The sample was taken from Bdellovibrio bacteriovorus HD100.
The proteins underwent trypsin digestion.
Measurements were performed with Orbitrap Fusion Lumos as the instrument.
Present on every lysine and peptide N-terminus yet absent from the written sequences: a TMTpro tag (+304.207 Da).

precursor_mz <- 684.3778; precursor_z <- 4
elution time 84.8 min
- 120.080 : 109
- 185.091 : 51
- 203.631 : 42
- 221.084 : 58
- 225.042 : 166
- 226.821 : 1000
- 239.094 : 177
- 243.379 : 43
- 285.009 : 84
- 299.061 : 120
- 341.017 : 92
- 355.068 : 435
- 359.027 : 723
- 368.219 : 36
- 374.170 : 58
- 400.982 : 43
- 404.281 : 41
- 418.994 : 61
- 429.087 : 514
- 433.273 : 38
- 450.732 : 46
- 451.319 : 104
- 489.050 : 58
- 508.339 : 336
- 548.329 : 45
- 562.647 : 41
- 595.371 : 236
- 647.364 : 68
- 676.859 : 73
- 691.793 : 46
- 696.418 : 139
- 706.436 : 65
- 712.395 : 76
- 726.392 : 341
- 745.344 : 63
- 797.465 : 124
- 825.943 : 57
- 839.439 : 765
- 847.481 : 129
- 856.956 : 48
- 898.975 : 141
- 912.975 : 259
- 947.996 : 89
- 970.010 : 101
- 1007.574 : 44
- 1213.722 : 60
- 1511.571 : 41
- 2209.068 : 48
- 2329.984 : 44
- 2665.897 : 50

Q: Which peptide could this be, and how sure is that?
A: VSGLADFRDSVPEFLTTSGK, probability 99%

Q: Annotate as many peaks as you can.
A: 120.080 (immonium F) | 374.170 (int PEF) | 404.281 (b1) | 451.319 (y1) | 508.339 (y2) | 548.329 (b3) | 595.371 (y3) | 676.859 (b10^2) | 696.418 (y4) | 726.392 (b11^2) | 797.465 (y5) | 839.439 (b13^2) | 847.481 (b6) | 912.975 (b14^2)

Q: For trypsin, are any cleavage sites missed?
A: n = 1; after R8.